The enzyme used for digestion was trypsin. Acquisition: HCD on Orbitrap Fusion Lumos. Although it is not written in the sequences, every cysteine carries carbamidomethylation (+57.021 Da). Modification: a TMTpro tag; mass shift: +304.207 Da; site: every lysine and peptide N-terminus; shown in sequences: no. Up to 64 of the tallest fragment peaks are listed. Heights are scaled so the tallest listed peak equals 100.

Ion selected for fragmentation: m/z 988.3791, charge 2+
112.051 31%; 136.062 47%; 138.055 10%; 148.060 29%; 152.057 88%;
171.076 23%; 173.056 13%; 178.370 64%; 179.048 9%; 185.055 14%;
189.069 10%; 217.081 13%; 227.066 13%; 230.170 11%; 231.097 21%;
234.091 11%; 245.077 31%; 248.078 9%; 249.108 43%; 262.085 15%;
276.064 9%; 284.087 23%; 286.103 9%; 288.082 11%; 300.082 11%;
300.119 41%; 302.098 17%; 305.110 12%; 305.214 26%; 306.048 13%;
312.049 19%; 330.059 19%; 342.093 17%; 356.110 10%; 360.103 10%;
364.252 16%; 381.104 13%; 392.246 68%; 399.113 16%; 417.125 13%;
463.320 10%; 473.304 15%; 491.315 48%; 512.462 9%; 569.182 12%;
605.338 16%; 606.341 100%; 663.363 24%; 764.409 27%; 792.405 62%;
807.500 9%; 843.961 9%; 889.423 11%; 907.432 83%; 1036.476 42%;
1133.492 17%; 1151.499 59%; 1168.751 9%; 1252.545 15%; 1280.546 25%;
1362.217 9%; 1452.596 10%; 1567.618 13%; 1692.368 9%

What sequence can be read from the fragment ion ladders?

Precursor record: m/z 988.3791 | charge 2+ | neutral mass 1974.744 Da.

Stepping through the b ions from the N-terminus, beginning from a proton (1.007):
b1 392.246: +391.239 = S with the terminal +304.21
b2 491.315: +99.069 = V
b3 606.341: +115.026 = D
b4 663.363: +57.022 = G
b5 792.405: +129.042 = E
b6 907.432: +115.027 = D
b7 1036.476: +129.044 = E
b8 1151.499: +115.023 = D
b9 1280.546: +129.047 = E
b11 1452.596: +172.050 = possibly D + G
b12 1567.618: +115.022 = D
How far from the last b ion to MH+ minus water? 390.12 = an open gap

Reading, N- to C-terminus: SVDGEDEDE{172.050}D{390.12} (unresolved stretches are given as masses).

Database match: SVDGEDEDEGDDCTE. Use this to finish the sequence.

172.050: GD, 172.048 by calculation
390.12: C[Carbamidomethyl]TE, 390.121 by calculation
Calculated mass 1974.744 Da; observed 1974.744 Da.

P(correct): 99%
What each peak is: 148.060: y1 | 249.108: y2 | 392.246: b1 | 491.315: b2 | 606.341: b3 | 663.363: b4 | 792.405: b5 | 907.432: b6 | 1036.476: b7 | 1151.499: b8 | 1280.546: b9 | 1452.596: b11 | 1567.618: b12 | 231.097: y2-H2O | 473.304: b2-H2O | 889.423: b6-H2O | 1133.492: b8-H2O | 364.252: a1 | 463.320: a2 | 764.409: a5 | 1252.545: a9 | 173.056: int. DG | 217.081: int. ED-CO | 227.066: int. ED-H2O | 234.091: int. CT-CO | 245.077: int. ED | 262.085: int. CT | 276.064: int. DC | 284.087: int. DGE-H2O | 288.082: int. GDD | 302.098: int. DGE | 342.093: int. DED-H2O | 360.103: int. DED | 417.125: int. DGED | 305.214: cleaved tag